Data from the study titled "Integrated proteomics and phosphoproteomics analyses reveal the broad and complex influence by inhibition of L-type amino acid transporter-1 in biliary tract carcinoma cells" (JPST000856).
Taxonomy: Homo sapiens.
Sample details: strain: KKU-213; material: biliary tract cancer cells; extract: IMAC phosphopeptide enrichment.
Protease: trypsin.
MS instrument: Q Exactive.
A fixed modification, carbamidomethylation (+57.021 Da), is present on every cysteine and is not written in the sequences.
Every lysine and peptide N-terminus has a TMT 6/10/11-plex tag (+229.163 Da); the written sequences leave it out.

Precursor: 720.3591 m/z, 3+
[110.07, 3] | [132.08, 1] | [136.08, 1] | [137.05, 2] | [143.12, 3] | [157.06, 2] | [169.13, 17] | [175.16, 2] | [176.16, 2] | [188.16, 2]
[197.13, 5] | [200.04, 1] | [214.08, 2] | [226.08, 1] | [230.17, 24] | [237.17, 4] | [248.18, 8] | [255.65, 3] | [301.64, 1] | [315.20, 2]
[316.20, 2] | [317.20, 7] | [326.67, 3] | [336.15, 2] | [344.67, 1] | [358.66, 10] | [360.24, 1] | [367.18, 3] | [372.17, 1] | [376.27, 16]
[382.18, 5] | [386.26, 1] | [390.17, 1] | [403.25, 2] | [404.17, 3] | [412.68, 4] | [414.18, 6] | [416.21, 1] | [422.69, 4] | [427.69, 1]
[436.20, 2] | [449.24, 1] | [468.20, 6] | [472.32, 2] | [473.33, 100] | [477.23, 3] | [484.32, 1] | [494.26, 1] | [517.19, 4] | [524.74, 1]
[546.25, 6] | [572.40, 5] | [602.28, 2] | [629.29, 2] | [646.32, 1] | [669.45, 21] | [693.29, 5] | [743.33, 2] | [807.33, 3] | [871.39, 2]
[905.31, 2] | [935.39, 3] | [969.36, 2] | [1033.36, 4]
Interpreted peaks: y1 +K 376.27; y2 +P 473.33; y2++ 237.17; y3 +V 572.40; y4 +P 669.45; b1 +S 317.20; b2 +C 477.23; b5 +S(+79.97)M(+15.99)N 905.31; b6 +Q 1033.36; b3-H3PO4 546.25; b4-H3PO4 693.29; b5-H3PO4 807.33; b6-H3PO4 935.39; b6-CH4SO 969.36; a2 449.24; int PV-CO 169.13; int PV 197.13; int QLSS 416.21; intact tag 230.17
Best hit: SCS(+79.97)M(+15.99)NQLSSGIPVPK (0.99)
Mods: phosphorylation on S3 and oxidation on M4
Chemical formula: C82[13C]8H154N21[15N]2O31PS2
Calculated monoisotopic mass: 2158.0569 Da
Mass error: -0.7 ppm
Explained intensity: 66%
Bond coverage: 8 of 14
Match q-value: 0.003
Protein: Stromal interaction molecule 2 (STIM2, Q9P246)
Protein positions: 678-692
Taxon: Homo sapiens